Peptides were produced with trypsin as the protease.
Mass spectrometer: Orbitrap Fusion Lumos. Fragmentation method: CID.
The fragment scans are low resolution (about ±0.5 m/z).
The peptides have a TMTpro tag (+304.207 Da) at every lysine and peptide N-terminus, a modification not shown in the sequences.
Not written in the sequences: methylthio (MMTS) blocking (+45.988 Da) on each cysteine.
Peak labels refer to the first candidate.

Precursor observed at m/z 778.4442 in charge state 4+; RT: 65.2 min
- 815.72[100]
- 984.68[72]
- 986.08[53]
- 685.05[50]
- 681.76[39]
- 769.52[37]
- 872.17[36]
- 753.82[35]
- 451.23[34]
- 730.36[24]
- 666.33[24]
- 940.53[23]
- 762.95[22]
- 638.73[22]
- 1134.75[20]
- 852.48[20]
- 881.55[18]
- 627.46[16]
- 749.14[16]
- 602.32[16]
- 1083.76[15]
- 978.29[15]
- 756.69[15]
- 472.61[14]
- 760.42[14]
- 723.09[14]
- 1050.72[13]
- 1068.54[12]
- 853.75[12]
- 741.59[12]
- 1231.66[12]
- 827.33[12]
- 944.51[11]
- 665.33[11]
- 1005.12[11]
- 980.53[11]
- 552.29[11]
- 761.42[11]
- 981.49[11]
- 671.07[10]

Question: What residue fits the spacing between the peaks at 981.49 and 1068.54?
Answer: The gap equals 87.05 and corresponds to serine (S), which has a residue mass of 87.03.

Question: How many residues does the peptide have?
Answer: Number of residues: 20.

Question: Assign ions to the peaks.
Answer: 451.23 y1 +K, 552.29 y2 +T, 666.33 y3 +N, 852.48 y5 +AD, 981.49 y6 +E, 1068.54 y7 +S, 872.17 y10++ +LKE, 940.53 y11++ +H, 627.46 y11+++, 1005.12 y12++ +E, 723.09 y14+++ +GT, 1134.75 y15++ +T, 756.69 y15+++, 602.32 b3 +ILA, 730.36 b4 +Q, 944.51 b6 +IT, 1231.66 b9 +GTE, 685.05 b10++ +H, 741.59 b11++ +L, 681.76 b13+++ +KE, 753.82 b15+++ +SE, 853.75 b18+++ +ADN, 815.72 b17+++ or y9++

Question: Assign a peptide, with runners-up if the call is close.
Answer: ILAQITGTEHLKESEADNTK, 99%

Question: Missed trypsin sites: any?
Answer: Yes; the enzyme missed 1, after K12.

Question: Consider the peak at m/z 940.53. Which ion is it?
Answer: m/z 940.53, ion y11++, the last 11 residues (HLKESEADNTK), charge 2+.